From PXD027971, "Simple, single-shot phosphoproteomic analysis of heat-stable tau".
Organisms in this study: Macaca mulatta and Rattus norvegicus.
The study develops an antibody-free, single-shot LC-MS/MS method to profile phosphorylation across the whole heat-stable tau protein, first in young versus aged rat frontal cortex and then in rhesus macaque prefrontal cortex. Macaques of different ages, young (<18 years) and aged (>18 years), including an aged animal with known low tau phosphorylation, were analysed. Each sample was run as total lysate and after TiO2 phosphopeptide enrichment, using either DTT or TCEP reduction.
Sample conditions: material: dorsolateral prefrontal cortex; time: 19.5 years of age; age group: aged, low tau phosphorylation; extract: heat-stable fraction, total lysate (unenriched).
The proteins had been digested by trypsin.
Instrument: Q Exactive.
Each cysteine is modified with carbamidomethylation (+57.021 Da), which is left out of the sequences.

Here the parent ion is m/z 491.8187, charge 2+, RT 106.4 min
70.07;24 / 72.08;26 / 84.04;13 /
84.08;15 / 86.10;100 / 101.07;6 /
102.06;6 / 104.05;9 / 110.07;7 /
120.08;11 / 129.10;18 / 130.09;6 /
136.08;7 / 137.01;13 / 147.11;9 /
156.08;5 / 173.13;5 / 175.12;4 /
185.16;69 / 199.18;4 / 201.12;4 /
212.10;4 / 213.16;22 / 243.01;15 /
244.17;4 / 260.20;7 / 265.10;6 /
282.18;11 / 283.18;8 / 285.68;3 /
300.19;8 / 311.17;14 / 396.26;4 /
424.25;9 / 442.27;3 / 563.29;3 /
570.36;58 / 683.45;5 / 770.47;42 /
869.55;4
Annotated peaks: 70.07 immonium P | 72.08 immonium V | 84.08 immonium K-NH3 | 86.10 immonium L/I | 129.10 y1-H2O+ | 130.09 y1-NH3+ | 147.11 y1+ | 173.13 internal SL-CO | 185.16 a2+ | 201.12 internal SL | 212.10 internal PGG | 213.16 b2+ | 260.20 y2+ | 282.18 b3-H2O+ | 285.68 y6++ | 300.19 b3+ | 311.17 internal PGGV | 424.25 internal PGGVL | 570.36 y6+ | 683.45 y7+ | 770.47 y8+ | 869.55 y9+
Match: LVSLPGGVLK
Confidence: near certain
Monoisotopic mass: 981.6223 Da; Explained intensity: 79%; Cleavages seen: 6 of 9; Observed mass: 981.623 Da; Order not shown by the fragments: P5-V8